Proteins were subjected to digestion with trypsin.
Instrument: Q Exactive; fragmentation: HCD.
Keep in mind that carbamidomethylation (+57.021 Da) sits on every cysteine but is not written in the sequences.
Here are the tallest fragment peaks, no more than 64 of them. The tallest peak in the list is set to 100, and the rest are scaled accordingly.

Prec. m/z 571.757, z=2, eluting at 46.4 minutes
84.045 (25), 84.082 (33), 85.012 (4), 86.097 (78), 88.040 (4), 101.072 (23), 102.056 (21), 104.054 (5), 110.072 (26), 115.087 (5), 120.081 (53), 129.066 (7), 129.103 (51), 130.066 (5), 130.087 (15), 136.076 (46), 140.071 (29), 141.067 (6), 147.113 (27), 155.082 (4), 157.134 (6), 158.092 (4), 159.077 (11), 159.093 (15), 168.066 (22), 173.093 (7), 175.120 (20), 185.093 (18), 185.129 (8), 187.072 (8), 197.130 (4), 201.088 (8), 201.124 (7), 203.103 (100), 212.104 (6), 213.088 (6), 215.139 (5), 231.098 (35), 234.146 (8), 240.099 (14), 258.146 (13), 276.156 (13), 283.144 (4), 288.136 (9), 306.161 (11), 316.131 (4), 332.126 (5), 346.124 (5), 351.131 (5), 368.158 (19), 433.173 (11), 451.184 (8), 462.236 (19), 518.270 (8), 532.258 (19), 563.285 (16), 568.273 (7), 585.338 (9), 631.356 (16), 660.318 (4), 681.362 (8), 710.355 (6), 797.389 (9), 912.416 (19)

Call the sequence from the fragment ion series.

The precursor is at m/z 571.757, its charge is 2+, and its neutral mass is 1141.499 Da.

Reading the y ions from the C-terminus, with water plus a proton (19.018) as the start:
y1 147.113: +128.095 = K
y2 276.156: +129.043 = E
y3 462.236: +186.080 = W
y4 563.285: +101.049 = T
y5 710.355: +147.070 = F
y6 797.389: +87.034 = S
y7 912.416: +115.027 = D
What is left from the last y ion to MH+: 230.09 = possibly E + T, or M + V (order not shown)

The b series is read from the N-terminus and starts from a proton (1.007):
b2 231.098: +230.091 = possibly E + T, or M + V (order not shown)
b3 346.124: +115.026 = D

Putting the steps together: <gap 230.091>DSFTWEK. This is not a full sequence.

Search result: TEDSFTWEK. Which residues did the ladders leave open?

Gap 230.091 -> TE (230.090)
The peptide's calculated mass is 1141.493 Da.

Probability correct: 99%
Fragment assignments: 147.113 y1 +K | 276.156 y2 +E | 462.236 y3 +W | 563.285 y4 +T | 710.355 y5 +F | 797.389 y6 +S | 912.416 y7 +D | 231.098 b2 +TE | 346.124 b3 +D | 129.103 y1-H2O | 130.087 y1-NH3 | 258.146 y2-H2O | 213.088 b2-H2O | 203.103 a2 | 451.184 int(DSFT) | 84.045 E-H2O immonium | 84.082 K-NH3 immonium | 88.040 D immonium | 102.056 E immonium | 120.081 F immonium | 159.093 W immonium